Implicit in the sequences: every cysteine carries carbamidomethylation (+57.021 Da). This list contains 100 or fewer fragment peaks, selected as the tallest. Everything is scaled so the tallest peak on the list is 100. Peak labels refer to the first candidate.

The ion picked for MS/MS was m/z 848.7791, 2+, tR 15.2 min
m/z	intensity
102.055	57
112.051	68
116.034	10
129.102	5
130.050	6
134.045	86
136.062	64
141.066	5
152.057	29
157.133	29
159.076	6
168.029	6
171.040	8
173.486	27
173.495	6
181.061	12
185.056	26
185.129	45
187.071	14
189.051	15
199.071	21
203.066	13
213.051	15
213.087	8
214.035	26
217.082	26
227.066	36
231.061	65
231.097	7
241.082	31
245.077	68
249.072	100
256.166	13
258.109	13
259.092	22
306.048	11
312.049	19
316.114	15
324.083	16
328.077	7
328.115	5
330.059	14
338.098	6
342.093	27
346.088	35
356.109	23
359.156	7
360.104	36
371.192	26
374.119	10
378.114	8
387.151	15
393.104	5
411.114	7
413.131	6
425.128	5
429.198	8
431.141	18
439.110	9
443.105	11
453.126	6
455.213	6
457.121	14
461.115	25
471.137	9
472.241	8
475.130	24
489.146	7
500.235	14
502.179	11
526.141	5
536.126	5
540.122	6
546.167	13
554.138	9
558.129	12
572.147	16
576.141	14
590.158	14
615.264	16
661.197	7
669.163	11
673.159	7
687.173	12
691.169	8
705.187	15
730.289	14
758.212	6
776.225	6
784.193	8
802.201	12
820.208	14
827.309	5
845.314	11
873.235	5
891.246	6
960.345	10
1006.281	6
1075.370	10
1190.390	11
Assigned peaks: Imm-E (102.055), y1-H2O+ (116.034), y1+ (134.045), a2+ (157.133), b2+ (185.129), y2-H2O+ (231.061), y2+ (249.072), b3+ (256.166), AAD internal (258.109), ADE internal (316.114), DDD internal (346.088), DEE-H2O internal (356.109), y3-H2O+ (360.104), b4+ (371.192), DEE internal (374.119), y3+ (378.114), AADE internal (387.151), ADED internal (431.141), DDDD internal (461.115), a5+ (472.241), DEDD internal (475.130), y4-H2O+ (489.146), b5+ (500.235), b6+ (615.264), b7+ (730.289), b8-H2O+ (827.309), b8+ (845.314), b9+ (960.345), b10+ (1075.370), b11+ (1190.390)
Assignment: LAADEDDDDDDEEDD
Conf.: 99%
Molecular formula: C63H89N15O40; Explained intensity: 43%; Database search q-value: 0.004; Source protein: Nucleophosmin (NPM1, P06748); Position in protein: 158-172; Taxon: Homo sapiens; Cleavage: one end was not made by the enzyme; Stretches of unproven order: L1-A2

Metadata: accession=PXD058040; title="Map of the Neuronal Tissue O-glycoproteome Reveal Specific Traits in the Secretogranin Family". Sample origin: Homo sapiens. Proteins were digested with trypsin. Mass spectrometer Orbitrap Fusion, fragmentation HCD.